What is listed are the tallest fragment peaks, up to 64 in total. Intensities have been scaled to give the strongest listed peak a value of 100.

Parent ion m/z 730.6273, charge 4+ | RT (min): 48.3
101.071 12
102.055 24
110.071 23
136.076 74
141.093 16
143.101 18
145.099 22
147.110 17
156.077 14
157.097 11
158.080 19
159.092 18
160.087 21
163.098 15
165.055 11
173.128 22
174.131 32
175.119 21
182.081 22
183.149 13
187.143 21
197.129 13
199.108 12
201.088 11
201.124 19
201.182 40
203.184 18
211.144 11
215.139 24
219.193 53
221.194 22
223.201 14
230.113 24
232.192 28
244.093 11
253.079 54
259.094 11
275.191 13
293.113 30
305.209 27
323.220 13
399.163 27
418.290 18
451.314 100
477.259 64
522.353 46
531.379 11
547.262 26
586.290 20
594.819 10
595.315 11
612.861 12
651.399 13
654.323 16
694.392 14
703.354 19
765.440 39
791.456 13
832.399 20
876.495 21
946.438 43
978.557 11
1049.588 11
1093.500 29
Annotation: 451.314 -> y1 +K[+304.2054], 522.353 -> y2 +A, 651.399 -> y3 +E, 765.440 -> y4 +N, 978.557 -> y6 +NV, 1049.588 -> y7 +A, 477.259 -> b2 +[+304.2054]-GD, 703.354 -> b4 +PE, 832.399 -> b5 +E, 946.438 -> b6 +N, 1093.500 -> b7 +F, 102.055 -> Imm-E, 136.076 -> Imm-Y, 305.209 -> intact tag
Top candidate: [+304.2054]-GDPEENFITITGYEANVNEAK[+304.2054], very strong
Modified residues: an iTRAQ 8-plex tag on the N-terminus and an iTRAQ 8-plex tag on K21
Formula: C114[13C]14H199N31[15N]2O44
Calculated mass: 2918.4759 Da
Mass error: +1.4 ppm
Explained intensity: 35%
Bond coverage: 11 of 20
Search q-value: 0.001
Precursor neutral mass: 2918.480 Da
Residues the ladder does not order: G1-D2, P3-E4, I8-E14, N16-V17

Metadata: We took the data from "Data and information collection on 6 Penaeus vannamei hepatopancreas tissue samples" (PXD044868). This one is from Penaeus vannamei. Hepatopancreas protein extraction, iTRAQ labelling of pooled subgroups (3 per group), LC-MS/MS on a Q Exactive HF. Recorded for this sample: material: hepatopancreas; treatment: white spot syndrome virus infection; time: 12 h post infection. The digesting enzyme was trypsin. MS/MS acquired on Q Exactive HF.